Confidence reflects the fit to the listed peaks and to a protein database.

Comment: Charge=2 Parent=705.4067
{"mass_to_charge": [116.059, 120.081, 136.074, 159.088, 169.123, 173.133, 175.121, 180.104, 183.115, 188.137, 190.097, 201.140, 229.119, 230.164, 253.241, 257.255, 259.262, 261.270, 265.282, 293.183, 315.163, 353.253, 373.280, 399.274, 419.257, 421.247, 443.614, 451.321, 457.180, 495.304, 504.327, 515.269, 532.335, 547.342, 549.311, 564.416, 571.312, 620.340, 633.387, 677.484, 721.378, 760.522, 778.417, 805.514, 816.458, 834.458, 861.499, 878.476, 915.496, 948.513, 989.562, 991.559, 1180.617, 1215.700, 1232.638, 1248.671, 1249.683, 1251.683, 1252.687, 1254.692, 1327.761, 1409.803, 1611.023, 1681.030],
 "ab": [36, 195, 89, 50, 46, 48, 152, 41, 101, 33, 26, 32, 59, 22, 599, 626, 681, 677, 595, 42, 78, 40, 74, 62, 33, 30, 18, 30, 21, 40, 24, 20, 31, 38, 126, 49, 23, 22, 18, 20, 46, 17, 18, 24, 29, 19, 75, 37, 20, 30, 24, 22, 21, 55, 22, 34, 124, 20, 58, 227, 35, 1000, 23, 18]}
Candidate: (+304.21)-NLTLDQVFR
Reliability: 90%
Not ruled out: none
Modified residues: a TMTpro tag on the N-terminus
Molecular formula: C57[13C]7H105N15[15N]2O18
Monoisotopic mass: 1408.7999 Da
Mass error: -0.7 ppm
Explained intensity: 25%
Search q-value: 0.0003
Marked peaks: 120.081 [Imm-F], 175.121 [y1], 419.257 [b1], 532.335 [b2], 549.311 [y4], 633.387 [b3], 861.499 [b5], 878.476 [y7], 989.562 [b6], 991.559 [y8], 1409.803 [precursor]

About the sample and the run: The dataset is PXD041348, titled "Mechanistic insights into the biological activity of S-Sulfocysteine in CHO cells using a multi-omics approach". Sample origin: Cricetulus griseus. Protein digestion was performed with trypsin. For these measurements the instrument was timsTOF Pro.